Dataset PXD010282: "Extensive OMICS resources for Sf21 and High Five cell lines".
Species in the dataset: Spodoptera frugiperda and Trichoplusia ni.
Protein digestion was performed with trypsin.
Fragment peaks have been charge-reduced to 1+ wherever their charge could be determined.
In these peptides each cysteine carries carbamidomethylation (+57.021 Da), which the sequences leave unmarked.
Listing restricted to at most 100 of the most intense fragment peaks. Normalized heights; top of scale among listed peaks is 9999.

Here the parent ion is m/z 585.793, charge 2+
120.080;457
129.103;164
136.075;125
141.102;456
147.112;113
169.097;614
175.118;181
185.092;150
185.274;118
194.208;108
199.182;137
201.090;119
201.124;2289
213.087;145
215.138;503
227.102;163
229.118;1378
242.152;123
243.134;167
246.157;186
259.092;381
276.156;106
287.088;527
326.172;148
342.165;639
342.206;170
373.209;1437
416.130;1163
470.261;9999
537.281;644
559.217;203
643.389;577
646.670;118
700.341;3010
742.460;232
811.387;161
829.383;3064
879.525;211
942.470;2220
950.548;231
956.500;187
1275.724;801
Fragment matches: [(120.080, "imm(F)"), (136.075, "imm(Y)"), (175.118, "y1+"), (201.124, "a2+"), (215.138, "internal LE-CO"), (229.118, "b2+"), (243.134, "internal LE"), (342.165, "y5-NH3++"), (342.206, "b3+"), (537.281, "y4+"), (700.341, "y5+"), (829.383, "y6+"), (942.470, "y7+")]
Match: DLLEYFNTR [99%]
Bond coverage: 5 of 8 | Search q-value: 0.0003 | Precursor neutral mass: 1169.571 Da